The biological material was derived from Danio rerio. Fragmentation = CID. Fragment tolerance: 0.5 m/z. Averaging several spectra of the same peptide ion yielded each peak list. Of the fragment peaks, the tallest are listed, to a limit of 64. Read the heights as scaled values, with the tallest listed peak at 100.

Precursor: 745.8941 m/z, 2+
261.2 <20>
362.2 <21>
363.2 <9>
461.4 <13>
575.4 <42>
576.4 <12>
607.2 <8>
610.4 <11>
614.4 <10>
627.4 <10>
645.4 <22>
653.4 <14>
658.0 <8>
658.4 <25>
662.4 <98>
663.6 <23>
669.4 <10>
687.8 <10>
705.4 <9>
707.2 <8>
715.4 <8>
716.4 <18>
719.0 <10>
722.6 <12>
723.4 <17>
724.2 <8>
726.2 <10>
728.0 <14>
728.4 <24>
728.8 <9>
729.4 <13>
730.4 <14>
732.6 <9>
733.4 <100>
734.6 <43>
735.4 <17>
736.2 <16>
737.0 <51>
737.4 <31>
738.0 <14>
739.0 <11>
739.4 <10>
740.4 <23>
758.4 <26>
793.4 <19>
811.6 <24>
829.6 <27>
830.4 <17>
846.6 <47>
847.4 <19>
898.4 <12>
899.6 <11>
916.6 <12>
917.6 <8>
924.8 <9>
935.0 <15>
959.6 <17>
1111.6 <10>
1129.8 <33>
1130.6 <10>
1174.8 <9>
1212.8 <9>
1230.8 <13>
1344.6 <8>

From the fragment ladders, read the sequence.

At charge 2+, a precursor m/z of 745.8941 gives a neutral mass of 1489.774 Da.

Stepping through the y ions from the C-terminus, beginning from water plus a proton (19.018):
y2 261.2: +242.2 = a mass that would fit E + L/I, or K/Q + N
y3 362.2: +101.0 = T
y4 461.4: +99.2 = V
y5 575.4: +114.0 = N
y6 662.4: +87.0 = S
y7 733.4: +71.0 = A
y8 846.6: +113.2 = L/I
y9 959.6: +113.0 = L/I
y11 1174.8: +215.2 = a mass that would fit K/Q + S, or N + T
Spacing between the final y ion and MH+: 316.0 = a gap (residues unknown)

b-ion ladder, read starting at the N-terminus, from a single proton (1.007):
b? 645.4: +644.4 = a gap (residues unknown)
b? 758.4: +113.0 = L/I
b? 916.6: +158.2 = a mass that would fit A + S, or G + T
b? 1129.8: +213.2 = a mass that would fit G + R, or N + V
b? 1230.8: +101.0 = T
b? 1344.6: +113.8 = N
Final b -> MH+ less water: 128.2 = K/Q

Result: (316.0 Da)(215.2 Da)LLASNVTN(K/Q), incomplete where a mass is shown. Mass does not tell L from I, so L stands for either.

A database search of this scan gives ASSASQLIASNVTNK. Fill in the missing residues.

316.0 Da is ASSA, whose residues add up to 316.138.
215.2 Da is SQ, whose residues add up to 215.091.
Its calculated mass is 1489.774 Da, and the precursor gives 1489.774.

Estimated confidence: 99%
Annotated peaks: y2+ at 261.2, y3+ at 362.2, y4+ at 461.4, y5+ at 575.4, y5+ iso1 at 576.4, b7-H2O+ at 627.4, b7+ at 645.4, y6+ at 662.4, y6+ iso1 at 663.6, y7-H2O+ at 715.4, y7-NH3+ at 716.4, y7+ at 733.4, y7+ iso1 at 734.6, precursor-H2O++ at 737.0, b8-H2O+ at 740.4, b8+ at 758.4, y8+ at 846.6, y8+ iso1 at 847.4, b10+ at 916.6, b10+ iso1 at 917.6, y9+ at 959.6, b12-H2O+ at 1111.6, b12+ at 1129.8, y11+ at 1174.8, b13+ at 1230.8, b14+ at 1344.6